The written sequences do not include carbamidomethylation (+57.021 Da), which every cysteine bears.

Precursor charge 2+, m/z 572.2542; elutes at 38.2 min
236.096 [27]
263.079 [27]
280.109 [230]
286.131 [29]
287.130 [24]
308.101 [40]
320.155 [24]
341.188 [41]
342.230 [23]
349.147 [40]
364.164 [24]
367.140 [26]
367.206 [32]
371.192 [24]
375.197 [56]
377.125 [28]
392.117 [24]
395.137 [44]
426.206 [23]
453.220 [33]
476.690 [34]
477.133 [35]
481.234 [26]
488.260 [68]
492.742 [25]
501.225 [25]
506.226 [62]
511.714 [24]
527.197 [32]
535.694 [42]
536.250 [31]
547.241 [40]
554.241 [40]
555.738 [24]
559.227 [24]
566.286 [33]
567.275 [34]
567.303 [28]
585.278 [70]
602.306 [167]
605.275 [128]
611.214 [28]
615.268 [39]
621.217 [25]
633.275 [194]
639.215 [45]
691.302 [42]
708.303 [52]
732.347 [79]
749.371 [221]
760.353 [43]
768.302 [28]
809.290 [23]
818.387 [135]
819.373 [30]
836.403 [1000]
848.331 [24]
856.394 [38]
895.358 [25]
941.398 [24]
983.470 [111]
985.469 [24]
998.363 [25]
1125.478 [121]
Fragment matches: a2 at 280.109; y3 at 341.188; int SFN at 349.147; a3 at 367.140; b3-H2O at 377.125; b3 at 395.137; y4 at 488.260; y5-NH3 at 585.278; y5 at 602.306; y6-NH3 at 732.347; y6 at 749.371; y7-H2O at 818.387; y7-NH3 at 819.373; y7 at 836.403; y8 at 983.470
Rank 1: CFSFNFHGK
Confidence: 99%
Chemical formula: C53H70N14O13S; Backbone bonds with an ion: 6 of 8; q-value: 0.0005; From protein: Galactose-specific lectin nattectin-like (LOC116046602, A0A8C9Z6A3); Location: 53-61; Residues the ladder does not order: H7-K9

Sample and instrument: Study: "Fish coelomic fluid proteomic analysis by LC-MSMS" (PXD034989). Protein cleavage by trypsin. The mass spectrometer used for acquisition was timsTOF Pro.